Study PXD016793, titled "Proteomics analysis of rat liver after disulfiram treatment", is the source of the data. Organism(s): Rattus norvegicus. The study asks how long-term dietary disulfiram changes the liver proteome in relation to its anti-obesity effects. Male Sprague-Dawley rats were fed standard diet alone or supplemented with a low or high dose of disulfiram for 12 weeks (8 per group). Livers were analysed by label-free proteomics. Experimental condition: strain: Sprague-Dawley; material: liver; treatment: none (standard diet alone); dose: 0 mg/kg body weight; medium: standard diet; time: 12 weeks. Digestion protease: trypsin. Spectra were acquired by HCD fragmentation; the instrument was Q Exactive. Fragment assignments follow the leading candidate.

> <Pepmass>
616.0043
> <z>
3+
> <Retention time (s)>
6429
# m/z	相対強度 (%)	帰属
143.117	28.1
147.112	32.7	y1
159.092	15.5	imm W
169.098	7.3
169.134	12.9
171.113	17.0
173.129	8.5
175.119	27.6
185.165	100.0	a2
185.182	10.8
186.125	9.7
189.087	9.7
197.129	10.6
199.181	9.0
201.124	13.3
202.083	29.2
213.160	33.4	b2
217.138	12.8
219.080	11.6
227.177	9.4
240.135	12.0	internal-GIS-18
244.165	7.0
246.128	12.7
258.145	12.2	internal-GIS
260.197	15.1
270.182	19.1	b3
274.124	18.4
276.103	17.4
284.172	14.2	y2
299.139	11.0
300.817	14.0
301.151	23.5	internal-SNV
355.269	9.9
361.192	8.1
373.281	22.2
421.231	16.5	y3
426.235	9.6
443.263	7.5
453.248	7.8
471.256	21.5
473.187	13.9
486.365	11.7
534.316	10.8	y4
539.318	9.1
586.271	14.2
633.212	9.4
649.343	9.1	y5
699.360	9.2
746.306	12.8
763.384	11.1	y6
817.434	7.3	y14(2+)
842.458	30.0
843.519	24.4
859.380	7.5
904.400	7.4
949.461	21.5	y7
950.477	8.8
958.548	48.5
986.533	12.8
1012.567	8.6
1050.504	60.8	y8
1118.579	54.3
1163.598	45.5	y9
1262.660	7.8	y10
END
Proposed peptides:
1. VLGISNVITWNDIHHK - almost certain, 99%
PTMs: none
Molecular formula: C84H132N24O23
Matched intensity: 40%
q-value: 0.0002
Probable co-eluting peptide: IC[+57.0215]DDELILIK (2+, m/z 616.34): y2 260.197, b2 274.124, y3 373.281, y4 486.365, b6 746.306, y7 843.519, y8 958.548, y9 1118.579